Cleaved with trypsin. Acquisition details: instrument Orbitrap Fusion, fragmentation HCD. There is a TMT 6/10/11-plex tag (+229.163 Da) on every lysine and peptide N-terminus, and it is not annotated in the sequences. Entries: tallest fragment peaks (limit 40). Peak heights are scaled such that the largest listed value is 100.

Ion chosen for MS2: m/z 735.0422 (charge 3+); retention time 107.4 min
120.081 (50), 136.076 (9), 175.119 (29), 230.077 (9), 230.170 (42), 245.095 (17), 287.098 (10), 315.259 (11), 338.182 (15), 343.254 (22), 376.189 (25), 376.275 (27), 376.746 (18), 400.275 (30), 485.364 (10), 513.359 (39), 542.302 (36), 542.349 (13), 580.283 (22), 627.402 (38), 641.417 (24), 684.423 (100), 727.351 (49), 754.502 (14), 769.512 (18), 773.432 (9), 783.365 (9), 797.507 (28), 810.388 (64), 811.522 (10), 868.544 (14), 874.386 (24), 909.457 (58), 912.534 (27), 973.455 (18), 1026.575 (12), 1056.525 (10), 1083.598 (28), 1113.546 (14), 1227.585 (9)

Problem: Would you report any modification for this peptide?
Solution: Yes, report oxidation on M12.

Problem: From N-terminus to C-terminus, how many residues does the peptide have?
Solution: Residues: 17.

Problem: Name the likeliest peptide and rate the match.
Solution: {"IGLNGIDNGFVM[+15.9949]FNQYR": "99%"}

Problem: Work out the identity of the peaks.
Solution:
- b(5), 684.423
- y(6)-CH4SO, 810.388
- y(7)-CH4SO, 909.457
- imm. F, 120.081
- y(5), 727.351
- whole tag, 230.170
- b(3), 513.359
- b(4), 627.402
- b(2), 400.275
- y(1), 175.119
- b(6), 797.507
- b(9), 1083.598
- b(7), 912.534
- y(6), 874.386
- y(4), 580.283
- b(1), 343.254
- y(7), 973.455
- a(6), 769.512
- y(2), 338.182
- y(9)-CH4SO, 1113.546
- b(8), 1026.575
- a(1), 315.259
- y(8)-CH4SO, 1056.525
- a(3), 485.364
- internal-DNG, 287.098
- y(10)-CH4SO, 1227.585
- internal-DN, 230.077
- imm. Y, 136.076

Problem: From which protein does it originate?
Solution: Acyl-coenzyme A oxidase (Acox3, B7Z028), residues 282 to 298.